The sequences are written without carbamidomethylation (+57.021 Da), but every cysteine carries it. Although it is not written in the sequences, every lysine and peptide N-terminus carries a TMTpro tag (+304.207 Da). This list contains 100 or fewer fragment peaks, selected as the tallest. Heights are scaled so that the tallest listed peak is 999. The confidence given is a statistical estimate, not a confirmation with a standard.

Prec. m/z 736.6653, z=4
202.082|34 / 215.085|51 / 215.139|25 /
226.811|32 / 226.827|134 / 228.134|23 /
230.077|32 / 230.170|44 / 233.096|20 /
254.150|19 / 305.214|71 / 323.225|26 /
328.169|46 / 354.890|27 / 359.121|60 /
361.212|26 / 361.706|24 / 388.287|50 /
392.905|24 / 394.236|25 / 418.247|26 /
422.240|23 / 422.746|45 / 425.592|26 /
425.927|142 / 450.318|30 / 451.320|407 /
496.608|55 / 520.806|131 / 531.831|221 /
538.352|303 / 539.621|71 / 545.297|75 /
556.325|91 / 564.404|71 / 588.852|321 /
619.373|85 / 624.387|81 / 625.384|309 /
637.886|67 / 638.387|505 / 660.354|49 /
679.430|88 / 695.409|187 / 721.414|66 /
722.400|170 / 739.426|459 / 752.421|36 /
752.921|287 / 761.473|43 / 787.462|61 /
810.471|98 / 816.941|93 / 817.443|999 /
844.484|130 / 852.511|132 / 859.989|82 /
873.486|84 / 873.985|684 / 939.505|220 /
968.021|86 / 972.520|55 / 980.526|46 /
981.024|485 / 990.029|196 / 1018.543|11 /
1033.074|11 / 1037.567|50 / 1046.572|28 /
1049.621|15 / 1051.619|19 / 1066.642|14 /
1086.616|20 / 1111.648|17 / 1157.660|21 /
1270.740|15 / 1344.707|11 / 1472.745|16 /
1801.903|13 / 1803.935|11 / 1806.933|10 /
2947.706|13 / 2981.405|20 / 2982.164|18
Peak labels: 202.082 -> int. NS, 215.085 -> int. MT-H2O, 215.139 -> int. TL, 228.134 -> int. LN, 230.077 -> int. ND, 233.096 -> int. MT, 305.214 -> whole tag, 359.121 -> int. NDE, 361.212 -> y4-H2O++, 361.706 -> y4-NH3++, 418.247 -> y5-NH3++, 451.320 -> y1, 531.831 -> b4++, 538.352 -> y2, 588.852 -> b5++, 625.384 -> y3, 638.387 -> b6++, 695.409 -> b7++, 721.414 -> y4-H2O, 722.400 -> y4-NH3, 739.426 -> y4, 752.921 -> b8++, 817.443 -> b9++, 852.511 -> y5, 873.985 -> b10++, 939.505 -> b11++, 981.024 -> b12-H2O++, 990.029 -> b12++, 1037.567 -> b13-H2O++, 1046.572 -> b13++, 1049.621 -> y7-NH3, 1066.642 -> y7, 1157.660 -> y15++
Ranked matches: {"PNNKNVNDELMTLLNSSK": "near certain"}
Mass error: +0.1 ppm
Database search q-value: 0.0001
Source protein: Iron-containing redox enzyme family protein (Bd2464, Q6MKD5)
Measured neutral mass: 2942.632 Da

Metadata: The sample under study is from Bdellovibrio bacteriovorus HD100. Sample conditions: strain: HD100 and K-12 MG1655; material: cell pellet; genotype: wild type; medium: Ca/HEPES buffer. The peptides come from proteins digested with trypsin. Instrument: Orbitrap Fusion Lumos.